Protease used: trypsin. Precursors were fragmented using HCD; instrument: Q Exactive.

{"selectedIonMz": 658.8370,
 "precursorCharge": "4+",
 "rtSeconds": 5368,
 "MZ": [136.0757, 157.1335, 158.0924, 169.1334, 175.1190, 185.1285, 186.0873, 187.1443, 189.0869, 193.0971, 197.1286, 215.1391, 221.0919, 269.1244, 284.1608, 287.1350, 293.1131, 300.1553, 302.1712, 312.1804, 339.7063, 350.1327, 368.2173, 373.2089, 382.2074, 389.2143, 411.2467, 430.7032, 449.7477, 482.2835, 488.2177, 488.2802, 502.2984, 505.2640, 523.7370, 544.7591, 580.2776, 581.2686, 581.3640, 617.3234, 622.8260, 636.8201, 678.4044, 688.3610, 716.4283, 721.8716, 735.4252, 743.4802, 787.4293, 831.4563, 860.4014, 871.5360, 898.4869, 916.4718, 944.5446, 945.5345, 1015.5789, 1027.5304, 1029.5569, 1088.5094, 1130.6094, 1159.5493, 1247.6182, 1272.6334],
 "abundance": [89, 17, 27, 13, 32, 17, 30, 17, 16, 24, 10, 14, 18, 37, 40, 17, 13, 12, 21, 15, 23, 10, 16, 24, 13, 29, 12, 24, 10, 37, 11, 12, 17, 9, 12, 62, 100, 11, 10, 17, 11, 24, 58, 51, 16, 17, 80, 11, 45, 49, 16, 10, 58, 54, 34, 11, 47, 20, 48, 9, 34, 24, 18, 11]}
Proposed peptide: IAGHHSQ[+0.9840]QIDAILGYEYGPVAVHR - 50%; else IAGHHSQQ[+0.9840]IDAILGYEYGPVAVHR - 45%
What each peak is, assuming the first: 136.0757 = immonium Y, 157.1335 = a2+, 158.0924 = y1-NH3+, 169.1334 = internal PV-CO, 175.1190 = y1+, 185.1285 = b2+, 193.0971 = internal GY-CO, 197.1286 = internal PV, 221.0919 = internal GY, 293.1131 = internal YE, 300.1553 = internal IDA, 312.1804 = y2+, 339.7063 = y6++, 350.1327 = internal GYE, 368.2173 = y7++, 411.2467 = y3+, 430.7032 = b8++, 449.7477 = y8++, 482.2835 = y4+, 505.2640 = y9-H2O++, 544.7591 = b10++, 580.2776 = b11++, 636.8201 = b12++, 678.4044 = y6+, 721.8716 = b14++, 735.4252 = y7+, 860.4014 = b8+, 898.4869 = y8+, 1027.5304 = y9+, 1088.5094 = b10+, 1159.5493 = b11+, 1247.6182 = y11+, 1272.6334 = b12+